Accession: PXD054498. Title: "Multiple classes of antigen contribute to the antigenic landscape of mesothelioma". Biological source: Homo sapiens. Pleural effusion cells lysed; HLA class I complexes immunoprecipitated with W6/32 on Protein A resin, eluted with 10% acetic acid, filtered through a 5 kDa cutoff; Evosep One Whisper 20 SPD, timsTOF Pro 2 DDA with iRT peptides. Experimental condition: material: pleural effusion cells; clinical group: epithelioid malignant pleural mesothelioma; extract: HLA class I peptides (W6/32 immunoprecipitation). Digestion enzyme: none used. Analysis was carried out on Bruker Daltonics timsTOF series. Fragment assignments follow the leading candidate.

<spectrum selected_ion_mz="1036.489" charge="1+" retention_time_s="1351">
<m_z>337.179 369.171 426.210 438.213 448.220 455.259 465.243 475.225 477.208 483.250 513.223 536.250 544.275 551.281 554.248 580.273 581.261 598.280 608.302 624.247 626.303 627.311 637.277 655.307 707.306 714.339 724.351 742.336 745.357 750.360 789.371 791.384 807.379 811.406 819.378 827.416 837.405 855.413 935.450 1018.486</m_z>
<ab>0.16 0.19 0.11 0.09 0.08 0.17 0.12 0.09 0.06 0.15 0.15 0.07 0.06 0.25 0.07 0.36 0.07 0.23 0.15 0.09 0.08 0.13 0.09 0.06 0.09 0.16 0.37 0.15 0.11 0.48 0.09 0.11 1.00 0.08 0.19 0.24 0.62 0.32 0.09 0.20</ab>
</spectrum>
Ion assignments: 554.248 (y5+), 750.360 (y7+), 807.379 (y8+), 935.450 (y9+), 483.250 (b5+), 598.280 (b6+), 655.307 (b7+), 742.336 (b8+), 855.413 (b9+), 536.250 (y5-H2O+), 789.371 (y8-H2O+), 465.243 (b5-H2O+), 580.273 (b6-H2O+), 581.261 (b6-NH3+), 637.277 (b7-H2O+), 724.351 (b8-H2O+), 837.405 (b9-H2O+), 455.259 (a5+), 627.311 (a7+), 714.339 (a8+), 827.416 (a9+), 1018.486 (parent-H2O+), 369.171 (internal-GPVD)
Matches:
1. TQGPVDGSLY (prob. 99%)
Modified residues: none
Formula: C45H69N11O17
Calculated monoisotopic mass: 1035.4873 Da
Matched intensity: 74%
Bond coverage: 8 of 9
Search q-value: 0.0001
Protein: Tensin-3 (TNS3, Q68CZ2)
Position in protein: 345-354
Protein's organism: Homo sapiens
Neutral mass: 1035.482 Da
Stretches of unproven order: P4-V5